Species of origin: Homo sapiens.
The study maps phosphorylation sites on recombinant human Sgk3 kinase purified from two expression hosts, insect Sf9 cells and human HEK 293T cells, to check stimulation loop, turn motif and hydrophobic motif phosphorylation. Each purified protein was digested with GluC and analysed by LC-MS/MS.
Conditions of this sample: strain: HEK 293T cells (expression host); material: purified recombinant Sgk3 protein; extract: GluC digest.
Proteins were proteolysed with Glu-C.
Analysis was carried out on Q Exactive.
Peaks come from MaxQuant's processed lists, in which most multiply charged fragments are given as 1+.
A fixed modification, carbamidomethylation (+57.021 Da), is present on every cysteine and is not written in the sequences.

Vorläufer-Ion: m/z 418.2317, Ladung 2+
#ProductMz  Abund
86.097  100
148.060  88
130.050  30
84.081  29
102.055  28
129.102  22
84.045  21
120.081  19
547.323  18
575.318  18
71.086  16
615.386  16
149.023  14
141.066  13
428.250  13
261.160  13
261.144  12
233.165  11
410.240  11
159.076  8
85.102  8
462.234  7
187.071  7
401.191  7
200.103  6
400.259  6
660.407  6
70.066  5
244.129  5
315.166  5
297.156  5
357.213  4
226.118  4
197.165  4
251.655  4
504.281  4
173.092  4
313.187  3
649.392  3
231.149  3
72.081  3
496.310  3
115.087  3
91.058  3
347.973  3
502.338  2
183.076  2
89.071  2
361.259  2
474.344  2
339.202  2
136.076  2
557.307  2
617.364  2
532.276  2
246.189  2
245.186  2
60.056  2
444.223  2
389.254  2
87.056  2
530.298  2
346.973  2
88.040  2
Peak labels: 148.060 (y1), 261.144 (y2), 244.129 (b2), 357.213 (b3), 428.250 (b4), 575.318 (b5), 130.050 (y1-H2O), 226.118 (b2-H2O), 339.202 (b3-H2O), 410.240 (b4-H2O), 557.307 (b5-H2O), 547.323 (a5), 233.165 (int FL-CO), 261.160 (int FL), 84.045 (E-H2O immonium), 84.081 (K-NH3 immonium), 86.097 (L/I immonium), 88.040 (D immonium), 102.055 (E immonium), 120.081 (F immonium)
Possible identities:
1) KDIAFLE | 85%
2) other | 15%
PTMs: none; Intensity explained: 66%; Measured neutral mass: 834.449 Da